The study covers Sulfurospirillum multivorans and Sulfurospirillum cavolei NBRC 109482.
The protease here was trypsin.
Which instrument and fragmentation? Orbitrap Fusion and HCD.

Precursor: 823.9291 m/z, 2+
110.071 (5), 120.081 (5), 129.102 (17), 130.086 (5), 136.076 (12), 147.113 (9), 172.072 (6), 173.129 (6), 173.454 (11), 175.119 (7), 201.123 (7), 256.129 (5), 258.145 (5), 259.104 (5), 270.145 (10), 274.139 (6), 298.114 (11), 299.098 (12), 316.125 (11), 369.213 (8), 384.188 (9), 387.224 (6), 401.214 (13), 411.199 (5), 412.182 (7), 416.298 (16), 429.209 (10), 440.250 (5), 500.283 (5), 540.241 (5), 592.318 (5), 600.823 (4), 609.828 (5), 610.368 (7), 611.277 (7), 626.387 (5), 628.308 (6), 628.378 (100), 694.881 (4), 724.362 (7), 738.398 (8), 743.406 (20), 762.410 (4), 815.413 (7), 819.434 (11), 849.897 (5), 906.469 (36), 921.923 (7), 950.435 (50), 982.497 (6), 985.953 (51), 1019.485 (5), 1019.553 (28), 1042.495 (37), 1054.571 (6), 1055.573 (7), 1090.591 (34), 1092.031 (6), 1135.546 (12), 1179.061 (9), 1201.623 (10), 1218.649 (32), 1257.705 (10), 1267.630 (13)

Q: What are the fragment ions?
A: 147.113 y1; 416.298 y3; 628.378 y5; 743.406 y6; 906.469 y7; 1019.553 y8; 1090.591 y9; 1218.649 y10; 609.828 y10²⁺; 694.881 y12²⁺; 738.398 y13²⁺; 172.072 b2; 259.104 b3; 316.125 b4; 429.209 b5; 628.308 b7; 1019.485 b10; 129.102 y1-H2O; 130.086 y1-NH3; 610.368 y5-H2O; 1201.623 y10-NH3; 600.823 y10-H2O²⁺; 298.114 b4-H2O; 299.098 b4-NH3; 411.199 b5-H2O; 412.182 b5-NH3; 540.241 b6-NH3; 611.277 b7-NH3; 724.362 b8-NH3; 401.214 a5; 815.413 prec-NH3²⁺; 258.145 internal SGI; 136.076 Imm-Y

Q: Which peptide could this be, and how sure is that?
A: GNSGIQALYDPDRLK
Certainty: 99%

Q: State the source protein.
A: Polysulfide reductase / sulfide dehydrogenase, chain A (SMUL_3282, A0AA86ARK3, Sulfurospirillum multivorans), residues 90 to 104.

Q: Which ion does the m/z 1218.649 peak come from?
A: That peak, m/z 1218.649, is y10: the last 10 residues (QALYDPDRLK), charge 1+.

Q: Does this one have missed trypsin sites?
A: Count: 1. Location: after R13.